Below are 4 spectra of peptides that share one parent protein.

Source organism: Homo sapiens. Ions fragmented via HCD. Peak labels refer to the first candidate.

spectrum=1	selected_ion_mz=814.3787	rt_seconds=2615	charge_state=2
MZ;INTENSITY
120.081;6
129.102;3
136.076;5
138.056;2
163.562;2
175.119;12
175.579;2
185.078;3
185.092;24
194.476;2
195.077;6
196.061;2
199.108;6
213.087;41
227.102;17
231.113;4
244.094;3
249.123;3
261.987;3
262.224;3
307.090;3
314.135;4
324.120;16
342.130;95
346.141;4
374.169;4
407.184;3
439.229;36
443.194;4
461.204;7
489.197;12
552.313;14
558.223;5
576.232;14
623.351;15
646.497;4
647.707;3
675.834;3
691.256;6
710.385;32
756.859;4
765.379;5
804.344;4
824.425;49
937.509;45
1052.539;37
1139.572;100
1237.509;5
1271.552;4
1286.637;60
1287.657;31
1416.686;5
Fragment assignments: imm. F 120.08; imm. Y 136.08; y1 175.12; a2 185.09; b2-H2O 195.08; int. PE-CO 199.11; b2 213.09; int. PE 227.10; a3 314.14; b3-H2O 324.12; b3 342.13; int. PEF 374.17; y3 439.23; a4 461.20; b4 489.20; y4 552.31; b5-H2O 558.22; b5 576.23; y5 623.35; b6 691.26; y6 710.39; b7 804.34; y7 824.43; y8 937.51; y9 1052.54; y10 1139.57; y11 1286.64
Suggested sequence: DPEFSDLNSAITYR, good, 90%

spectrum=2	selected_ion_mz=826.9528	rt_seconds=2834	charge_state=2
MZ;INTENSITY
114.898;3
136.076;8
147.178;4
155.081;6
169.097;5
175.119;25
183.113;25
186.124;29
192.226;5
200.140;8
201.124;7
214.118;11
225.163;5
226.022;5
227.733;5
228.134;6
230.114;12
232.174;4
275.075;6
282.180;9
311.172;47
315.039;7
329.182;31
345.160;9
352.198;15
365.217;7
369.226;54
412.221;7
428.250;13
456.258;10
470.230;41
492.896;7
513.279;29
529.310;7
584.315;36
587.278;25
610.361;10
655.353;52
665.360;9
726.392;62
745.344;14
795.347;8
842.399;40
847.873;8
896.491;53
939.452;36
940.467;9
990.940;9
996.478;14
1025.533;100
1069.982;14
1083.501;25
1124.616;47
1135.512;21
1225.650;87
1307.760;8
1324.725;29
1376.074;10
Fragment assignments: y1 175.12; b2-H2O 183.11; int. QV-CO 200.14; b2 201.12; int. AAA 214.12; int. QV 228.13; int. TQ 230.11; b3-H2O 311.17; b3 329.18; y3-NH3 352.20; y3 369.23; b4 428.25; y4 456.26; y5 513.28; y6 584.32; b6-H2O 610.36; y7 655.35; y8 726.39; y10 896.49; y11 1025.53; y12 1124.62; y13 1225.65; y14 1324.73
Suggested sequence: VTQVTVEAVAAAGSPPR, firm, 99%

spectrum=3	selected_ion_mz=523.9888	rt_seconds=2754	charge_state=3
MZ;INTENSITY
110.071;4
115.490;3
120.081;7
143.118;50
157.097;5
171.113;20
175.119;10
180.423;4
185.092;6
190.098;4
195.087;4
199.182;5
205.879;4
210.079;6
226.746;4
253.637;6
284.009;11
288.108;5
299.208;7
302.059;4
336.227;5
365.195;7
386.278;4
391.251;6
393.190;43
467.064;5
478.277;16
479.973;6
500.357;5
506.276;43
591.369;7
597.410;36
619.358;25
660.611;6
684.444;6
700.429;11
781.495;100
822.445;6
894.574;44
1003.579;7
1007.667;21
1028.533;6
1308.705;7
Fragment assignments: imm. H 110.07; a2 143.12; int. PS-CO 157.10; b2 171.11; y1 175.12; int. PS 185.09; int. GH 195.09; y5++ 299.21; y7++ 391.25; int. PTGH 393.19; b10-H2O++ 478.28; y4 500.36; int. PTGHI 506.28; y5 597.41; int. PTGHIL 619.36; y6 684.44; y13++ 700.43; y7 781.50; y8 894.57; y9 1007.67
Suggested sequence: AVPTGHILPSPLVLR, firm, 99%

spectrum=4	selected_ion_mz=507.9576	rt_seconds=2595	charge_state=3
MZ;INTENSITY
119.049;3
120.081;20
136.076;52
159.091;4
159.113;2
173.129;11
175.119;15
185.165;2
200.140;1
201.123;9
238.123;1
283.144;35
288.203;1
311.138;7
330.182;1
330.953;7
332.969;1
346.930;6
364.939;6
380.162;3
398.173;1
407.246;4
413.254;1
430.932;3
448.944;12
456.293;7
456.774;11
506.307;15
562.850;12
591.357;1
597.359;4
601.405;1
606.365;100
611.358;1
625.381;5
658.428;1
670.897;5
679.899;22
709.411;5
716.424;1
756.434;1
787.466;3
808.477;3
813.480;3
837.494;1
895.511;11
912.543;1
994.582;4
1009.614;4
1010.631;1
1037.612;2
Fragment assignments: imm. F 120.08; imm. Y 136.08; int. SL-CO 173.13; y1 175.12; int. SL 201.12; a2 283.14; y2 288.20; b2 311.14; b3-H2O 380.16; b3 398.17; y7++ 413.25; y4 456.29; y8++ 456.77; y9++ 506.31; y10++ 562.85; y11-H2O++ 597.36; y11++ 606.37; y12-H2O++ 670.90; y12++ 679.90; y6-NH3 709.41; y7-NH3 808.48; y8-NH3 895.51; y8 912.54; y9-NH3 994.58
Suggested sequence: YFSLVSVNRPALR, firm, 99%

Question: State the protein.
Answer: Cadherin-related family member 5 (CDHR5, Q9HBB8).

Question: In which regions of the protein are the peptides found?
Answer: YFSLVSVNRPALR (174-186), AVPTGHILPSPLVLR (256-270), VTQVTVEAVAAAGSPPR (337-353), DPEFSDLNSAITYR (389-402).

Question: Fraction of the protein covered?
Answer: They cover 59 of 845 residues (7%).